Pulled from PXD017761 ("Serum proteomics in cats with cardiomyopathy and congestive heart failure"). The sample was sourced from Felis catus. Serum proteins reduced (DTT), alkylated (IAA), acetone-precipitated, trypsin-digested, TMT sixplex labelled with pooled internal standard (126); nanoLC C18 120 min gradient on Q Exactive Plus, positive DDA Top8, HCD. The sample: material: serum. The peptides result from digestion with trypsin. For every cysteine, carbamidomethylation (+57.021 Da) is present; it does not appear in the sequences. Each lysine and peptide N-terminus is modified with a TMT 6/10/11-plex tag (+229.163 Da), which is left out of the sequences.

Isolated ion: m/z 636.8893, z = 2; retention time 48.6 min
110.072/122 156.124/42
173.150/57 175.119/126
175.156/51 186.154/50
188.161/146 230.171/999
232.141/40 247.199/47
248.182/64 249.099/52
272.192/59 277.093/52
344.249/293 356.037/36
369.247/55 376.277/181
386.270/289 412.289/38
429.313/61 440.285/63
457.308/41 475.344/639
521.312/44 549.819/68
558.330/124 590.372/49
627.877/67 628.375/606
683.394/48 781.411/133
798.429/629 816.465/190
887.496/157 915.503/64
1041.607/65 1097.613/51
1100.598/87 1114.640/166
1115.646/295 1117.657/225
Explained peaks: 376.277 is y1 | 475.344 is y2 | 590.372 is y3 | 816.465 is y5 | 887.496 is y6 | 386.270 is b1 | 457.308 is b2 | 683.394 is b4 | 798.429 is b5 | 440.285 is b2-NH3 | 781.411 is b5-NH3 | 429.313 is a2 | 627.877 is precursor-H2O++ | 628.375 is precursor-NH3++ | 230.171 is whole tag
Possible identities:
1. RAPEDVK (probable, 95%)
Precursor error: +2.9 ppm
Matched intensity: 62%
Protein: Complement C3 (C3, A0ABI8ASK7)
Location: 1447-1453
Species: Felis catus